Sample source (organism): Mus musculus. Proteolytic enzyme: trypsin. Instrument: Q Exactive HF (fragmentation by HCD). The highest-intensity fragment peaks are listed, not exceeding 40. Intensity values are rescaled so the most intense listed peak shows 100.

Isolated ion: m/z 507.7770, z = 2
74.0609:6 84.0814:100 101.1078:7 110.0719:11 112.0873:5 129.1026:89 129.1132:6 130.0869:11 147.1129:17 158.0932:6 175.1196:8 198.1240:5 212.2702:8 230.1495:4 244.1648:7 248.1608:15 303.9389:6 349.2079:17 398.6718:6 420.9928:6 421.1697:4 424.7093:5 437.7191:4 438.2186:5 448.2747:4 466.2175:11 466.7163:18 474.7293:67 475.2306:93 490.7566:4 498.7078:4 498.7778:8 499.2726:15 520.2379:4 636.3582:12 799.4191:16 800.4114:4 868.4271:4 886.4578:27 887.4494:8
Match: KSYSTVTTK
Est. probability: 99%
Other possibilities: none found
Elemental formula: C44H75N11O16
Calculated mass: 1013.5393 Da
Protein match: Titin (Ttn, A2ASS6)
Residues: 22701-22709
Species: Mus musculus
Precursor neutral mass: 1013.539 Da
Matched peaks:
74.0609 6 imm(T)
84.0814 100 imm(K-NH3)
101.1078 7 a1
110.0719 11 ?
112.0873 5 ?
129.1026 89 y1-H2O
129.1132 6 ?
130.0869 11 y1-NH3
147.1129 17 y1
158.0932 6 ?
175.1196 8 ?
198.1240 5 b2-H2O
212.2702 8 ?
230.1495 4 y2-H2O
244.1648 7 ?
248.1608 15 y2
303.9389 6 ?
349.2079 17 y3
398.6718 6 ?
420.9928 6 ?
421.1697 4 ?
424.7093 5 ?
437.7191 4 ?
438.2186 5 ?
448.2747 4 y4
466.2175 11 ?
466.7163 18 ?
474.7293 67 ?
475.2306 93 ?
490.7566 4 ?
498.7078 4 ?
498.7778 8 parent-H2O++
499.2726 15 ?
520.2379 4 ?
636.3582 12 y6
799.4191 16 y7
800.4114 4 ?
868.4271 4 ?
886.4578 27 y8
887.4494 8 ?